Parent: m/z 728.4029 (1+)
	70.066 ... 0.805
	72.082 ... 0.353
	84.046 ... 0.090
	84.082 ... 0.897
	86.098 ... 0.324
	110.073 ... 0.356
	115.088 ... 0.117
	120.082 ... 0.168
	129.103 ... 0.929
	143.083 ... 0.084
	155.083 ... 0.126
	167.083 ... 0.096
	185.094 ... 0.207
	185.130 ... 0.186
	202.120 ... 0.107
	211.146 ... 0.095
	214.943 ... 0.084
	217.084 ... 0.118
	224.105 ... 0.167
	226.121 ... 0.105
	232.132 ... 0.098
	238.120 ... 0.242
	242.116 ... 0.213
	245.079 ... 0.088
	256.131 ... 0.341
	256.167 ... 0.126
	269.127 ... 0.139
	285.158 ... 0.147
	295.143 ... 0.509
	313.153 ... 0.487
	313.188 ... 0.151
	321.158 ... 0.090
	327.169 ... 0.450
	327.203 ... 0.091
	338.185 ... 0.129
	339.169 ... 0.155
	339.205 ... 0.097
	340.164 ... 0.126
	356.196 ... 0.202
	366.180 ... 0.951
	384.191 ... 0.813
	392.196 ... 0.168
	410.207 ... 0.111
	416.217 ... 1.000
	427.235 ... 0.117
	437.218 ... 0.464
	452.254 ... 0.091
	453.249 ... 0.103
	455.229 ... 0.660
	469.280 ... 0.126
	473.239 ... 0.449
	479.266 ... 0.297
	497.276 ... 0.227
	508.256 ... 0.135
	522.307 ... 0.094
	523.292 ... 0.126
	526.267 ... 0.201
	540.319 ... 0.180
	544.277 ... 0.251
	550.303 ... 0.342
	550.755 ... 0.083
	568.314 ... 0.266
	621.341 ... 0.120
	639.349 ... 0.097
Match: LAAGPSAAA (99%)
Modified residues: none
Chemical formula: C31H53N9O11
Precursor error: +12.6 ppm
Share of listed intensity explained: 48%
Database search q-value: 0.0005
Protein: Nuclear pore membrane glycoprotein 210 (NUP210, Q8TEM1)
Location: 17-25
Observed mass: 727.396 Da
Order not fixed by the main ion series: L1-A2, P5-S6
Ion assignments:
70.066	Imm-P
86.098	Imm-L/I
143.083	y2-H2O
185.130	b2
224.105	GPS-H2O internal
226.121	AGP internal
232.132	y3
238.120	PSA-H2O internal
242.116	GPS internal
256.131	PSA internal
256.167	b3
313.153	AGPS internal
313.188	b4
327.169	PSAA internal
416.217	y5
455.229	y6-H2O
469.280	a6
473.239	y6
479.266	b6-H2O
497.276	b6
526.267	y7-H2O
540.319	a7
544.277	y7
550.303	b7-H2O
568.314	b7
621.341	b8-H2O
639.349	b8

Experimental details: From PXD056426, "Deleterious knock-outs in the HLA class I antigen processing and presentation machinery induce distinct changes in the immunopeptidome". Sample origin: Homo sapiens. Experimental condition: strain: HAP1; material: cultured cells; extract: HLA class I immunopeptides (W6/32 immunoprecipitation). Data were acquired on peptides that had not been treated with a protease. Instrument used: Q Exactive HF. Fragmentation used: HCD.